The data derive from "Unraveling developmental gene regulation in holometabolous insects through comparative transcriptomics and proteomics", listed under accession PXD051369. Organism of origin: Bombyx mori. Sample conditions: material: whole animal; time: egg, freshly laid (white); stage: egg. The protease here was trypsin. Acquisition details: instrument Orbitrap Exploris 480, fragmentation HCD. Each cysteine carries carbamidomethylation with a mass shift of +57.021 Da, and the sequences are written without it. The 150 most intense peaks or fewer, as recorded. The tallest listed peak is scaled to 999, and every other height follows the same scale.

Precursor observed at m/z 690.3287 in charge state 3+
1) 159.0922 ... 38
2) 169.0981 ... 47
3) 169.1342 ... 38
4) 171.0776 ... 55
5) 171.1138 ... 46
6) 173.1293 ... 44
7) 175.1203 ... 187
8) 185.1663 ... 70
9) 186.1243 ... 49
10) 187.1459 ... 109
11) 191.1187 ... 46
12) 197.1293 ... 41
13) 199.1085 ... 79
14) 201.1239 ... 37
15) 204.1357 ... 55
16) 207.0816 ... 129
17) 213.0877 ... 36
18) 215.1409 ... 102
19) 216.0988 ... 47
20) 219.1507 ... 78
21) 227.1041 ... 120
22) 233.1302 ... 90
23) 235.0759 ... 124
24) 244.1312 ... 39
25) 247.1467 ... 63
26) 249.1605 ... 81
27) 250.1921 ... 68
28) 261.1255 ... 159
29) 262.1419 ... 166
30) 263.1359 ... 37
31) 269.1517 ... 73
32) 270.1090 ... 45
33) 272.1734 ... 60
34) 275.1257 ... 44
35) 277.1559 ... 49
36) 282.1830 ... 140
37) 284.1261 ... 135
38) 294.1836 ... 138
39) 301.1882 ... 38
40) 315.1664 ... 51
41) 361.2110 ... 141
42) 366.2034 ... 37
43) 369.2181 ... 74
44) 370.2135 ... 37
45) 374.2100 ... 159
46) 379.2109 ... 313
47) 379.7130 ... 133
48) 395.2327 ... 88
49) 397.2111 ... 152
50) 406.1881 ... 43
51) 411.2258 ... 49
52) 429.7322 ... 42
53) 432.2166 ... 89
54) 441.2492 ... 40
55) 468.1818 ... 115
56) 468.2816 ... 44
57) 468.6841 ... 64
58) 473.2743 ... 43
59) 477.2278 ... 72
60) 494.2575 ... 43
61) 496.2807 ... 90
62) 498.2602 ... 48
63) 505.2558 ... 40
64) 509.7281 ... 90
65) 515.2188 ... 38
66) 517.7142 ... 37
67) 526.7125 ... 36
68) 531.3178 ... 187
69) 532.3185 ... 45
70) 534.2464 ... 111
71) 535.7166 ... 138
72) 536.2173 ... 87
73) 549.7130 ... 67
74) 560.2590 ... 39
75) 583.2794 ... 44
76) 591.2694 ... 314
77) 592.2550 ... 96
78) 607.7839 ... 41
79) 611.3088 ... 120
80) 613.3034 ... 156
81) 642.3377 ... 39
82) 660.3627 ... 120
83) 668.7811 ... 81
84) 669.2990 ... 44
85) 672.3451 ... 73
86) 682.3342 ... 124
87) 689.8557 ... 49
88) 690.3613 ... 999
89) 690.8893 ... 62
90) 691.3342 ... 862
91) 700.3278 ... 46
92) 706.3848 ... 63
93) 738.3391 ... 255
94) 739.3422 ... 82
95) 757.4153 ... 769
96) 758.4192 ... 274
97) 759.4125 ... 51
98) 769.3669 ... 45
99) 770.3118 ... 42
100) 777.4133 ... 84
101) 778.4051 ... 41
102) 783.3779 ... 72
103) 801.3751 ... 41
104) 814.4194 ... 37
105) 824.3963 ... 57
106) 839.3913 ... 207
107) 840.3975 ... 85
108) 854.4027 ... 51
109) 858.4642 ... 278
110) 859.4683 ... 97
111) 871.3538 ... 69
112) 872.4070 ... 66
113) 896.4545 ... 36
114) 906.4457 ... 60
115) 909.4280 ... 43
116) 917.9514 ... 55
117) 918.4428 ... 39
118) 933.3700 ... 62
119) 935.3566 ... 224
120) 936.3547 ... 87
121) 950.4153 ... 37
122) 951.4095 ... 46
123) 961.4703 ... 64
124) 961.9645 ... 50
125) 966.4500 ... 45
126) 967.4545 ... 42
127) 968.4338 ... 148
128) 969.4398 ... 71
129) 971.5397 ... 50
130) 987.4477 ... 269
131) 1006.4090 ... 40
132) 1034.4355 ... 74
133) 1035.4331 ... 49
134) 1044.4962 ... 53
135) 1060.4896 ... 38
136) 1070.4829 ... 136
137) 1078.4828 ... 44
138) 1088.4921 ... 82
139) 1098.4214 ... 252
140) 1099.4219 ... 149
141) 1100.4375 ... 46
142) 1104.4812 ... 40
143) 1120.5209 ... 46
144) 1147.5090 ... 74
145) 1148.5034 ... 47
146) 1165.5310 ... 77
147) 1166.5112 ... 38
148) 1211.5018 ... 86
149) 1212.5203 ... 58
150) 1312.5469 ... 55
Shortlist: {"M[Oxidation]SGEQRDDYLTPEGLVDK": 0.99}
PTMs: oxidation on M1
Formula: C86H137N23O34S
Calculated mass: 2067.9419 Da
Matched intensity: 33%
Bonds covered: 10 of 17
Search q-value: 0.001
Precursor neutral mass: 2067.964 Da
Order not shown by the fragments: G3-D8, G14-L15, D17-K18
What each peak is:
171.0776 b2-CH4SO
207.0816 a2
235.0759 b2
244.1312 y2-H2O
262.1419 y2
284.1261 internal-PEG
361.2110 y3
379.2109 y7++
379.7130 y7++ isotope
397.2111 internal-PEGL
429.7322 y8++
468.1818 b8++
468.6841 b8++ isotope
496.2807 internal-PEGLV
531.3178 y5
532.3185 y5 isotope
549.7130 b9++
611.3088 internal-PEGLVD
660.3627 y6
757.4153 y7
758.4192 y7 isotope
858.4642 y8
859.4683 y8 isotope
909.4280 y16-NH3++
917.9514 y16++
935.3566 b8
936.3547 b8 isotope
961.4703 y17++
961.9645 y17++ isotope
971.5397 y9
1098.4214 b9
1099.4219 b9 isotope
1147.5090 b10-CH4SO
1148.5034 b10-CH4SO isotope
1211.5018 b10
1312.5469 b11